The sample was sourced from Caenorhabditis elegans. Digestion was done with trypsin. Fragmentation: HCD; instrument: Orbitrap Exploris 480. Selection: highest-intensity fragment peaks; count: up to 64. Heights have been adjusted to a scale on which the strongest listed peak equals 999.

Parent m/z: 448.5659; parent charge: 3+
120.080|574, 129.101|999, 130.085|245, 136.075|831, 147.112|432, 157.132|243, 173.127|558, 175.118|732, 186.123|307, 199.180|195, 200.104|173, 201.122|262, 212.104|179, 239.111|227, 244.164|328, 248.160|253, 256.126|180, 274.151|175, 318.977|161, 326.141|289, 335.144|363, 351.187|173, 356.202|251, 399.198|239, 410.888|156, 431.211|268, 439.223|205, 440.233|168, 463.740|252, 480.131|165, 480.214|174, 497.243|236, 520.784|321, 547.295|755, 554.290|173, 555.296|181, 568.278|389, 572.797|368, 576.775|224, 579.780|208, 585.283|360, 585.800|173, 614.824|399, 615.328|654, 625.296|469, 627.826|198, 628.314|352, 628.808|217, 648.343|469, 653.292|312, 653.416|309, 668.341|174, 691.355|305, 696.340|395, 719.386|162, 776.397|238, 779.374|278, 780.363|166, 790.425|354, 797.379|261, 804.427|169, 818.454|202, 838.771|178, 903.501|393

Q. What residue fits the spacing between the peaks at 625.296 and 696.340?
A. They sit 71.044 apart, and that matches alanine (A) (residue mass 71.037).

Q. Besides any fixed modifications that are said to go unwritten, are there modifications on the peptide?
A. Yes, this peptide carries deamidation on N5 and carbamidomethylation on C11.

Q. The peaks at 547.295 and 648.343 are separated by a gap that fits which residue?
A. Gap: 101.048 | Match: threonine (T) | Residue mass: 101.048

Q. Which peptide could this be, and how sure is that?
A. AQRPN(deam)GATVLC(cam)R
Certainty: confident, 98%

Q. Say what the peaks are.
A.
175.118 → y1
335.144 → y2
547.295 → y4
274.151 → y4++
648.343 → y5
719.386 → y6
776.397 → y7
572.797 → y10++
200.104 → b2
356.202 → b3
568.278 → b5
625.296 → b6
696.340 → b7
797.379 → b8
399.198 → b8++
585.283 → b11++
431.211 → y3-NH3
351.187 → y6-H2O++
627.826 → y11-H2O++
628.314 → y11-NH3++
779.374 → b8-H2O
780.363 → b8-NH3
576.775 → b11-NH3++
668.341 → a7
497.243 → int. QRPN(deam)